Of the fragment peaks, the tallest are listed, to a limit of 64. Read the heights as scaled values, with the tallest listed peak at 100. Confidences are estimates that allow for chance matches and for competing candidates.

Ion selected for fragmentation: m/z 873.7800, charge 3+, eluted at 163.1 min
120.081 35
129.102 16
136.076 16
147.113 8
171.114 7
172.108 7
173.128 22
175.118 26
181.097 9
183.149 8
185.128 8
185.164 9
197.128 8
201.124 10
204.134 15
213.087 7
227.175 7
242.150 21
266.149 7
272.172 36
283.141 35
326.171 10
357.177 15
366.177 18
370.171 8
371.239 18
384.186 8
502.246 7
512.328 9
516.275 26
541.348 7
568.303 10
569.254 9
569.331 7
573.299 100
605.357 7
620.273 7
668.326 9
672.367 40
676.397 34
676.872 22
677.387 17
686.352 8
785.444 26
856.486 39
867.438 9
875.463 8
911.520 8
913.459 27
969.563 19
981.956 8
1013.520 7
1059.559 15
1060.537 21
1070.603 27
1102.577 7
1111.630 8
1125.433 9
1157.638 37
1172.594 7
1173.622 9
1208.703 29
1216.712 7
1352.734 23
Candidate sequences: {"ETLQDVSFTVM[Oxidation]PGQTLALVGPSGAGK": "strong, 90%"}
Calculated mass: 2618.3262 Da
Explained intensity: 48%
From protein: ATP-binding cassette sub-family B member 6 (ABCB6, Q9NP58)
Neutral mass: 2618.318 Da
Peaks accounted for: y7 at 573.30, y8 at 672.37, y10 at 856.49, internal PGQ at 283.14, imm(F) at 120.08, y12 at 1070.60, y6 at 516.28, y9 at 785.44, y15 at 1352.73, y15++ at 676.87, y11 at 969.56, y1-H2O at 129.10, internal LQD at 357.18, y2 at 204.13, b3-H2O at 326.17, internal PGQTLA at 568.30, b6-H2O at 668.33, b5-H2O at 569.25, y1 at 147.11, internal PGQT at 384.19, internal PSGAG at 370.17, b2-H2O at 213.09

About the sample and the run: The sample material stems from Homo sapiens. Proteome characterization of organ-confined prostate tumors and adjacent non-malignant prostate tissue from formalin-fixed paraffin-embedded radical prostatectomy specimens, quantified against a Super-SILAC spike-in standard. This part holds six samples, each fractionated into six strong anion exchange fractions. Sample details: material: prostate tissue, FFPE radical prostatectomy; method: Super-SILAC spike-in standard, Q Exactive; extract: whole cell protein extract, FASP digest, SAX fractionation. Peptides were generated by digestion with trypsin. Precursor fragmentation: HCD.